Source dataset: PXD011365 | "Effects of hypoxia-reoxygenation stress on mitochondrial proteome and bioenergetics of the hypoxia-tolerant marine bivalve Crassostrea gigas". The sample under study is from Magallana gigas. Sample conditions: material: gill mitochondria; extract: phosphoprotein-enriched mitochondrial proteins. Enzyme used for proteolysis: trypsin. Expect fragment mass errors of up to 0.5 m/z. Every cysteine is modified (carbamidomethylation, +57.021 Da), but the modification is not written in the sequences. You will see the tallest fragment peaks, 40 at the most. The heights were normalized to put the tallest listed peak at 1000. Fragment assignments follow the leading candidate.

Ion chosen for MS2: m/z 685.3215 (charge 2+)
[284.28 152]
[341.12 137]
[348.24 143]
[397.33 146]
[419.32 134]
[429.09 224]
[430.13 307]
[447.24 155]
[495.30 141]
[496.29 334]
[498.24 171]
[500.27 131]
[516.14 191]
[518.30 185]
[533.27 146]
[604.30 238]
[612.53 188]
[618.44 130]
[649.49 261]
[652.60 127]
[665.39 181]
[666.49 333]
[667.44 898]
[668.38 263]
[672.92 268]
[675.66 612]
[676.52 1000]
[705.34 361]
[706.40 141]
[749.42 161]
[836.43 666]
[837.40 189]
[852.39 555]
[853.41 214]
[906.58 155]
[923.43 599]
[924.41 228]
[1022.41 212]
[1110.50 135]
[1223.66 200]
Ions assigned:
  533.27 y4+
  604.30 y5+ +A
  705.34 y6+ +T
  852.39 y7+ +F
  923.43 y8+ +A
  1022.41 y9+ +V
  348.24 b3+ +PSY
  447.24 b4+ +V
  518.30 b5+ +A
  665.39 b6+ +F
  516.14 y4-NH3+
  500.27 b5-H2O+
  419.32 a4+
  676.52 prec-H2O++
  706.40 y6+ isotope
  853.41 y7+ isotope
  924.41 y8+ isotope
Match: PSYVAFTADNER
Conf.: firm, 99%
Modifications: none
Chemical formula: C60H88N16O21
Explained intensity: 44%
Bond coverage: 6 of 11
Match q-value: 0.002
Peptide ends: one end was not made by the enzyme
Order not shown by the fragments: P1-Y3, D9-R12